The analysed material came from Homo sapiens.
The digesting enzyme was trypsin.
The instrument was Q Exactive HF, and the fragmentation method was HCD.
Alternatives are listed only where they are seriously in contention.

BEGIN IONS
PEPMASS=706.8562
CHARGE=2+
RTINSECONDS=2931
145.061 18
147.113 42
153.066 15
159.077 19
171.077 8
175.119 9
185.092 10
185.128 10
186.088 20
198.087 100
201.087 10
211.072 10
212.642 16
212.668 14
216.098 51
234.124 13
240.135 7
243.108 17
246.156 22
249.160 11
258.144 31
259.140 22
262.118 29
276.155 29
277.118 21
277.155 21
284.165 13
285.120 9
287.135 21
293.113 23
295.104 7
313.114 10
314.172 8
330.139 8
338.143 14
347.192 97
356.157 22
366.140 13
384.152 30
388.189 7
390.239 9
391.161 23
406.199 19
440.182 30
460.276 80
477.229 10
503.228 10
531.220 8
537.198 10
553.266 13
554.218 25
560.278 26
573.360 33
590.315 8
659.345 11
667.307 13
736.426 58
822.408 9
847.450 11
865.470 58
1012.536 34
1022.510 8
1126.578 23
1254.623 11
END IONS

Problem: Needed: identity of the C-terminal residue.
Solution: It is lysine (K).

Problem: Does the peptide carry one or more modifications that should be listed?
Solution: No reportable modification.

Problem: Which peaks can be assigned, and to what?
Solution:
147.113 y1
276.155 y2
347.192 y3
460.276 y4
573.360 y5
736.426 y6
865.470 y7
1012.536 y8
1126.578 y9
159.077 b2
216.098 b3
287.135 b4
258.144 y2-H2O
847.450 y7-H2O
198.087 b3-H2O
384.152 b5-NH3
531.220 b6-NH3
259.140 a4
145.061 internal SG
185.128 internal IA
186.088 internal AN
201.087 internal AE
234.124 internal NF-CO
243.108 internal GAN
249.160 internal YI-CO
262.118 internal NF
277.118 internal FE
277.155 internal YI
293.113 internal EY
314.172 internal IAE
330.139 internal SGAN
388.189 internal EYI-H2O
390.239 internal YII
391.161 internal NFE
406.199 internal EYI
440.182 internal FEY
553.266 internal FEYI

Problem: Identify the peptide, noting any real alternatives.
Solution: ASGANFEYIIAEK (99%)

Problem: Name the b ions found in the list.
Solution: b2, b3 and b4.

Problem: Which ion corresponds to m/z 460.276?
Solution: m/z 460.276 is assigned as y4, that is, the last 4 residues (IAEK), charge 1+.

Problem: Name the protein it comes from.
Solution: Enoyl-CoA hydratase, mitochondrial (ECHS1, P30084), residues 28 to 40.

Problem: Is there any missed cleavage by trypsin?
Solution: There are none.